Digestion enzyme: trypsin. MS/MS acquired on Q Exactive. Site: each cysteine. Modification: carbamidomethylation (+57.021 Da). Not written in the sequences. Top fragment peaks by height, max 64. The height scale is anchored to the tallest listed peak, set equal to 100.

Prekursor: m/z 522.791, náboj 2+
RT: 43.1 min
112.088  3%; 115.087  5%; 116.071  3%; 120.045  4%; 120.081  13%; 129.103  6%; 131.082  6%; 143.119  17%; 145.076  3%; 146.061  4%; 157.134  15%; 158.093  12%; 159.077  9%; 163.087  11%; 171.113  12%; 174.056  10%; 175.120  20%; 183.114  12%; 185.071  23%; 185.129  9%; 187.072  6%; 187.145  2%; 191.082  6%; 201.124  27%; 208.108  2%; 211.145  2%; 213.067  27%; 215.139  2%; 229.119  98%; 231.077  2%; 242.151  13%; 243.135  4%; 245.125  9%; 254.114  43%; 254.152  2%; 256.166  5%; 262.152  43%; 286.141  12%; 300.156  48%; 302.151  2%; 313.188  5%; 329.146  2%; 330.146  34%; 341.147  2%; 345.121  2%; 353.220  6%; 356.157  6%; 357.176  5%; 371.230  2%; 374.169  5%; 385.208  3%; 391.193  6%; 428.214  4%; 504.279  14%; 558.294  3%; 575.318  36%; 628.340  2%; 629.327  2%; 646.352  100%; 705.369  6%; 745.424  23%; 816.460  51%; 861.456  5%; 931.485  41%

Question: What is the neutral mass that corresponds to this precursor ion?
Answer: Mass (neutral) 1043.567 Da, computed as (m/z − 1.00728) × 2.

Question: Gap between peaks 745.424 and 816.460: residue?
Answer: Delta = 71.036; match: alanine (A) (residue mass 71.037).

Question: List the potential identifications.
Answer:
1. IDAVAAIESR [0.99]

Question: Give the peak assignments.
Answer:
646.352,y6
229.119,b2
816.460,y8
300.156,b3
262.152,y2
931.485,y9
575.318,y5
201.124,a2
745.424,y7
175.120,y1
143.119,int. AV-CO
157.134,int. AI-CO
504.279,y4
242.151,int. AVA
158.093,y1-NH3
171.113,int. AV
286.141,int. DAV
159.077,int. DA-CO
185.129,int. AI
245.125,y2-NH3
391.193,y3
187.072,int. DA
374.169,y3-NH3
357.176,int. DAVA
256.166,int. AAI
313.188,int. AVAA
243.135,int. IE
385.208,int. AAIE
112.088,imm. R-NH3
558.294,y5-NH3
215.139,int. IE-CO
628.340,y6-H2O
629.327,y6-NH3

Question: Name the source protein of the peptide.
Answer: Adenine phosphoribosyltransferase (apt, A0A0B7GVQ0, Treponema phagedenis), residues 110 to 119; the same sequence is also encoded elsewhere (other genes: 1).